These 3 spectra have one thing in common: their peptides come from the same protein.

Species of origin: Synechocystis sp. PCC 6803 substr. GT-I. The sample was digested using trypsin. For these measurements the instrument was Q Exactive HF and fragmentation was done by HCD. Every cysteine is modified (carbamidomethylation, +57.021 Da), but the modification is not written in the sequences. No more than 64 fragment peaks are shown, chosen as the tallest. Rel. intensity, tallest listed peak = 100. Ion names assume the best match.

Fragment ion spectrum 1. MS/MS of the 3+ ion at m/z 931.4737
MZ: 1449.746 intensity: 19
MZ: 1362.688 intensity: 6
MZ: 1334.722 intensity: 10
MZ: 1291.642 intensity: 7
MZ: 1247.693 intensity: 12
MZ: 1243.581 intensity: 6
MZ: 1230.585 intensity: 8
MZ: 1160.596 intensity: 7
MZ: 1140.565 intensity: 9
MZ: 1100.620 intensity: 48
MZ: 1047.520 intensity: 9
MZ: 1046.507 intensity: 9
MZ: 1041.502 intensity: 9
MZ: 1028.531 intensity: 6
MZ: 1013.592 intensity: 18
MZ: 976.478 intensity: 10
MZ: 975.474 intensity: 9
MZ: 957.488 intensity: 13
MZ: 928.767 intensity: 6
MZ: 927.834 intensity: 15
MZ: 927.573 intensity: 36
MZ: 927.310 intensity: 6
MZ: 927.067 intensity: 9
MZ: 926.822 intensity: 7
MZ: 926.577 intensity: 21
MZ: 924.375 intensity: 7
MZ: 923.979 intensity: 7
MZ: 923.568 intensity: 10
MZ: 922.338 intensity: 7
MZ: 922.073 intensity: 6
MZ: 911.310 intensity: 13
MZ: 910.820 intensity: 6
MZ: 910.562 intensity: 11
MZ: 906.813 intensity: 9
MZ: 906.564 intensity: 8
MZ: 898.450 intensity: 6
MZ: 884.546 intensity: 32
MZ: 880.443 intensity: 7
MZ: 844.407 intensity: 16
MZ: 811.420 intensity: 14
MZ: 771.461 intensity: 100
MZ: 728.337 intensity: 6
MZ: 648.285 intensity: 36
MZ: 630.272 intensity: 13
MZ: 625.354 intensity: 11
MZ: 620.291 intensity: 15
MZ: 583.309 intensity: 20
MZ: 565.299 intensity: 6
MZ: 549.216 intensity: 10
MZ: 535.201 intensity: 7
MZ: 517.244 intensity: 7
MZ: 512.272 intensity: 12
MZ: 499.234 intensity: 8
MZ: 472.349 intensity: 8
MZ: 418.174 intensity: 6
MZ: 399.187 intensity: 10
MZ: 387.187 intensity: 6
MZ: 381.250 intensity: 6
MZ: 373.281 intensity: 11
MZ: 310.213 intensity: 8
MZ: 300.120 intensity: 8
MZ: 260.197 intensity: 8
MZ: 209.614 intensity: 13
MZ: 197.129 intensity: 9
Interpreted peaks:
ion	m/z
PV internal	197.129
y2	260.197
PSD internal	300.120
IPV internal	310.213
y3	373.281
PVIA internal	381.250
IASD internal	387.187
PSDV internal	399.187
SCGI internal	418.174
y4	472.349
PSDVL internal	512.272
b5	535.201
PVIASD internal	583.309
a6	620.291
PSDVLL internal	625.354
b6-H2O	630.272
b6	648.285
y7	771.461
b8	844.407
y8	884.546
y25 3+	898.450
b9	957.488
y9	1013.592
b10	1028.531
y10	1100.620
b12	1230.585
y11	1247.693
y12	1334.722
y13	1449.746
Peptide call: VMSCGIPVIASDIDSFSELPSDVLLK
ID confidence: secure

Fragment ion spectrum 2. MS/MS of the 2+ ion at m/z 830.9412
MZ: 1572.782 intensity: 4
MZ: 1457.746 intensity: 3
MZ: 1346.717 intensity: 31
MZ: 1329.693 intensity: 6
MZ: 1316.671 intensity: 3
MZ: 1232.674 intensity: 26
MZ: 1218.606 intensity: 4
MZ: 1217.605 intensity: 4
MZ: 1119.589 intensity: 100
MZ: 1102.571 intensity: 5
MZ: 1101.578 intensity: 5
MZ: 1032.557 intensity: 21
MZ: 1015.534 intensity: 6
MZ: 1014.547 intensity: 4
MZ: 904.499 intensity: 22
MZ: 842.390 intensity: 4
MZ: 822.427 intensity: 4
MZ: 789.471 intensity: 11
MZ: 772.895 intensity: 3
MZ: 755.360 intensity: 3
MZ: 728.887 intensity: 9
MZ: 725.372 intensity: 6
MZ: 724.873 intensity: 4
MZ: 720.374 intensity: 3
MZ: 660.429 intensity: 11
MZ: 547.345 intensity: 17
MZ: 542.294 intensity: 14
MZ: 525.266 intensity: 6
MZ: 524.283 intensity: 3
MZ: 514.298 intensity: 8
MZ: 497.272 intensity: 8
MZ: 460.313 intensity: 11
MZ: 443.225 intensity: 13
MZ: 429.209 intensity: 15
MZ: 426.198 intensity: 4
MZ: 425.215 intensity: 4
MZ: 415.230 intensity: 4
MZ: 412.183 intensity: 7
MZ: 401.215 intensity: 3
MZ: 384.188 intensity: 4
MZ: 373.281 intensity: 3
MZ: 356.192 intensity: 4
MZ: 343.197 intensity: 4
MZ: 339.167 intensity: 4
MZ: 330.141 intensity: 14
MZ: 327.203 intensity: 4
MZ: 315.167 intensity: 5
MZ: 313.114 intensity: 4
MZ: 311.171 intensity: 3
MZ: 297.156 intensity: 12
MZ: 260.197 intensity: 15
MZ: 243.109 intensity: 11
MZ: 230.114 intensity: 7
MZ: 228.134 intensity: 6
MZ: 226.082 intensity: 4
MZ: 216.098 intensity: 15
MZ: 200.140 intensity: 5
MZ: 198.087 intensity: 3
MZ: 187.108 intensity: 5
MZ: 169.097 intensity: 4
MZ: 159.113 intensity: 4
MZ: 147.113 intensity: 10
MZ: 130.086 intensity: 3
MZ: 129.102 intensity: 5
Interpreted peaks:
ion	m/z
y1-H2O	129.102
y1-NH3	130.086
y1	147.113
a2	159.113
b2-H2O	169.097
b2	187.108
SQ-H2O internal	198.087
NL-CO internal	200.140
SQ internal	216.098
NL internal	228.134
QN internal	243.109
y2	260.197
b3-H2O	297.156
b3	315.167
SQN internal	330.141
QNL internal	356.192
y3	373.281
a4	401.215
b4-NH3	412.183
b4	429.209
SQNL internal	443.225
y4	460.313
a5	514.298
b5-H2O	524.283
b5-NH3	525.266
b5	542.294
y5	547.345
y6	660.429
y13-H2O 2+	728.887
y14-NH3 2+	772.895
y7	789.471
precursor-NH3 2+	822.427
y8	904.499
y9-H2O	1014.547
y9-NH3	1015.534
y9	1032.557
y10-H2O	1101.578
y10-NH3	1102.571
y10	1119.589
y11	1232.674
y12-NH3	1329.693
y12	1346.717
y13-NH3	1457.746
Peptide call: VSQNLSQDELSSILK
ID confidence: secure

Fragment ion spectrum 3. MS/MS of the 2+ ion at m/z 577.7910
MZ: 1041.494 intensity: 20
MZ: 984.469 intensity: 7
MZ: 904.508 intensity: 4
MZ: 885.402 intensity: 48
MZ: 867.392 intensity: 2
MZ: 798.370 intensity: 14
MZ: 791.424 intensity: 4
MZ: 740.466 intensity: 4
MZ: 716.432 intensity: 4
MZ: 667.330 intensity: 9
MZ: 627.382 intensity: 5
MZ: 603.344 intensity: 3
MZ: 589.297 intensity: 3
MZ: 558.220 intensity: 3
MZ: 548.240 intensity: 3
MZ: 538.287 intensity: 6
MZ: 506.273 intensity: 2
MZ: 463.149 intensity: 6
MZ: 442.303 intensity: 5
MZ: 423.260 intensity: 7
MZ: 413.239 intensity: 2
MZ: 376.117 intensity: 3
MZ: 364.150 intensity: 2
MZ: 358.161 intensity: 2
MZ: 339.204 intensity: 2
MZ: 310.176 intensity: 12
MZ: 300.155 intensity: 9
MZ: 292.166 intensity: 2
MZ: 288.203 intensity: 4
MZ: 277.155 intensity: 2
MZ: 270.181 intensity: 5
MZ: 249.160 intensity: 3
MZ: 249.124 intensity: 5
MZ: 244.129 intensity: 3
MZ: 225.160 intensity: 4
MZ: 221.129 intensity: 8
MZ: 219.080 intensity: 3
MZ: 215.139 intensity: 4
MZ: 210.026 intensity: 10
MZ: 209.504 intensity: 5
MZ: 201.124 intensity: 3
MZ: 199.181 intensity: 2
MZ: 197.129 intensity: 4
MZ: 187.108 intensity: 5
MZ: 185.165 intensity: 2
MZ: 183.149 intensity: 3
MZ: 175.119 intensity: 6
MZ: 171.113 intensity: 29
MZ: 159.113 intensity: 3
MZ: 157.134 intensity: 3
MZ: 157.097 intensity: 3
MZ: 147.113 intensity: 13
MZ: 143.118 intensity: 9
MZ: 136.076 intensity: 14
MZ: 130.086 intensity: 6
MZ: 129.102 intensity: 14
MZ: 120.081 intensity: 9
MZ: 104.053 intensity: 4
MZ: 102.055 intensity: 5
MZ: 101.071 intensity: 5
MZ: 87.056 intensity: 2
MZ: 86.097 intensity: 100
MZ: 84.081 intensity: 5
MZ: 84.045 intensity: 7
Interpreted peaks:
ion	m/z
immonium E-H2O	84.045
immonium K-NH3	84.081
immonium L/I	86.097
immonium E	102.055
immonium M	104.053
y1-H2O	129.102
y1-NH3	130.086
immonium Y	136.076
a2	143.118
y1	147.113
GV internal	157.097
VS-CO internal	159.113
b2	171.113
VS internal	187.108
SM internal	219.080
GVS internal	244.129
LY-CO internal	249.160
b3	270.181
LY internal	277.155
y2-H2O	292.166
y2	310.176
b4-H2O	339.204
EDL internal	358.161
MED internal	376.117
y3	423.260
SMED internal	463.149
y4	538.287
y5	667.330
y6	798.370
y7-H2O	867.392
y7	885.402
y8	984.469
y9	1041.494
Peptide call: LGVSMEDLYK
ID confidence: secure

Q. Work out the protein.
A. Slr1063 protein (slr1063, P72899).

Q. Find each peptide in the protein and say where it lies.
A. LGVSMEDLYK (574-583), VMSCGIPVIASDIDSFSELPSDVLLK (609-634), VSQNLSQDELSSILK (635-649).

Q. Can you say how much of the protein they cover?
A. In residues: 51 of 689, or 7%.